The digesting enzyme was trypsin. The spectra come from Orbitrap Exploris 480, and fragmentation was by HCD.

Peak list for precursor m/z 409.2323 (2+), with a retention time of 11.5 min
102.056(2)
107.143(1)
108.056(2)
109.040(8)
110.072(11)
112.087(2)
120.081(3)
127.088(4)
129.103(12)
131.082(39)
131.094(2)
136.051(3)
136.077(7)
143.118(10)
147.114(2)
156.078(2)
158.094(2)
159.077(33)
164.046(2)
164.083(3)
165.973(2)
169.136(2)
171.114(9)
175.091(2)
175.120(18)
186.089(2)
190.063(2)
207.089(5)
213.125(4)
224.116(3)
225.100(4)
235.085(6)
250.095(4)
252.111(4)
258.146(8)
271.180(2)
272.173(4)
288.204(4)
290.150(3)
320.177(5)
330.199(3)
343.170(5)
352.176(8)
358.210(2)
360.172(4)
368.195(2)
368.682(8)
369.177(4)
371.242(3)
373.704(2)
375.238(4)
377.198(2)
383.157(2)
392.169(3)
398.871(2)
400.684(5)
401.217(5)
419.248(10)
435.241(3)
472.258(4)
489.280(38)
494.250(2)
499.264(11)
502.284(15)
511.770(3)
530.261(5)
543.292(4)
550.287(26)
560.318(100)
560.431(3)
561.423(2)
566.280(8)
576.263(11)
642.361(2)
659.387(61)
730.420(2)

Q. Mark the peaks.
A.
| m/z | ion |
|---|---|
| 175.120 | y1 +R |
| 288.204 | y2 +L |
| 375.238 | y3 +S |
| 489.280 | y4 +N |
| 560.318 | y5 +A |
| 659.387 | y6 +V |
| 330.199 | y6²⁺ |
| 730.420 | y7 +A |
| 159.077 | b2 +SA |
| 258.146 | b3 +V |
| 530.261 | b6 +ANS |
| 158.094 | y1-NH3 |
| 271.180 | y2-NH3 |
| 358.210 | y3-NH3 |
| 472.258 | y4-NH3 |
| 543.292 | y5-NH3 |
| 642.361 | y6-NH3 |
| 131.082 | a2 |
| 143.118 | AV-CO internal |
| 171.114 | AV internal |
| 186.089 | AN internal |
| 112.087 | imm(R-NH3) |

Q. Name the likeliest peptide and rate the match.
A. SAVANSLR 99%